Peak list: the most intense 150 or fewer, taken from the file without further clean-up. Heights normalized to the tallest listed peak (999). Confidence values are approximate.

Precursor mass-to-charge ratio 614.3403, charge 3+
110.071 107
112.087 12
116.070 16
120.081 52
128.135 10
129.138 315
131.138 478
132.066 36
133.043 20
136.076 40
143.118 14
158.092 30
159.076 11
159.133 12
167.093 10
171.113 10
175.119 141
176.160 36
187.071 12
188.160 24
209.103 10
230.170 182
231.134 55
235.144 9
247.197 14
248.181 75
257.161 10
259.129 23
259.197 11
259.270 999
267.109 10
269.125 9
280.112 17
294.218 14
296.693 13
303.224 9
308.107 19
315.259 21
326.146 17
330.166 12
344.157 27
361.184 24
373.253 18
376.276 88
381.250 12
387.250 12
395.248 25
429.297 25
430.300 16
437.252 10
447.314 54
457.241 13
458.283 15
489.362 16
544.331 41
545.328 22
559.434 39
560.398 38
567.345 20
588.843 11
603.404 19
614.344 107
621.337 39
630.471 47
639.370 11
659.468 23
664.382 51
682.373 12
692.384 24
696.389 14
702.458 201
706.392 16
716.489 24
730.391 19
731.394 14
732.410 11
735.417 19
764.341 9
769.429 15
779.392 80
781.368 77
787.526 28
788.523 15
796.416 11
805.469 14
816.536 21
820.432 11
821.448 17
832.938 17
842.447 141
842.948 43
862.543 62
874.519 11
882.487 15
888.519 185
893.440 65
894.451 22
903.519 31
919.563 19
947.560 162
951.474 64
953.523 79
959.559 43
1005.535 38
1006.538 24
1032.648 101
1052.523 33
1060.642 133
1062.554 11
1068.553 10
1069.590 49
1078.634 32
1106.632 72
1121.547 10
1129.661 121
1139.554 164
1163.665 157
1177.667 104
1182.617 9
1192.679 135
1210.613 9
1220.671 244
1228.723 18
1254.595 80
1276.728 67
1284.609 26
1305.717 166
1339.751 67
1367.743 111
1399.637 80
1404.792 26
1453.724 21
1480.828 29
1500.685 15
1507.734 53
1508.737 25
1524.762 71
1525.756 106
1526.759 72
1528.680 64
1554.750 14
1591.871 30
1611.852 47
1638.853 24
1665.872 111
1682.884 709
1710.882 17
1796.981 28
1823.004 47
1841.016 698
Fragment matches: 112.087 -> imm. R-NH3, 120.081 -> imm. F, 128.135 -> reporter ion, 129.138 -> reporter ion, 131.138 -> reporter ion, 133.043 -> imm. C(cam), 158.092 -> y1-NH3, 175.119 -> y1, 230.170 -> cleaved tag, 294.218 -> b1^2, 344.157 -> y3-NH3, 361.184 -> y3, 395.248 -> b3^2, 457.241 -> y4-NH3, 559.434 -> a1, 614.344 -> precursor^3, 621.337 -> y5, 702.458 -> b2, 732.410 -> b9-NH3^2, 764.341 -> y6-NH3, 769.429 -> b10^2, 781.368 -> y6, 919.563 -> a5, 947.560 -> b5, 951.474 -> y8, 1032.648 -> a6, 1052.523 -> y9, 1060.642 -> b6, 1121.547 -> y10-H2O, 1139.554 -> y10, 1192.679 -> a7, 1220.671 -> b7, 1339.751 -> a8, 1367.743 -> b8, 1480.828 -> b9, 1841.016 -> precursor
Candidate: [TMT6plex]-K[TMT6plex]DSTGIC[Carbamidomethyl]FIGER (very high, 99%)
Modifications: a TMT 6/10/11-plex tag on the N-terminus, a TMT 6/10/11-plex tag on K1 and carbamidomethylation on C7 | Theoretical neutral mass: 1839.9919 Da | Mass error: +3.9 ppm | Intensity explained: 40% | Bond coverage: 11 of 11 | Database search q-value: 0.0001 | Protein match: tRNA-specific 2-thiouridylase MnmA (mnmA, O35020) | Taxon: Bacillus subtilis | Residues whose order the peaks leave open: none

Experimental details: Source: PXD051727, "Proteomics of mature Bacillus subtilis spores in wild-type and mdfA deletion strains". The sample was obtained from Bacillus subtilis PY79. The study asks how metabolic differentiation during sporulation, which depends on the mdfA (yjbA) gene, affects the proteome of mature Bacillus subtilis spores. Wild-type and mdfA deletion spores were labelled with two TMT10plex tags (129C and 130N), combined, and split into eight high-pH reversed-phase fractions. Sample details: strain: PY79; material: mature spores; extract: high pH reversed-phase peptide fraction; fraction: 5. Proteolysis: trypsin. Which instrument? Orbitrap Fusion.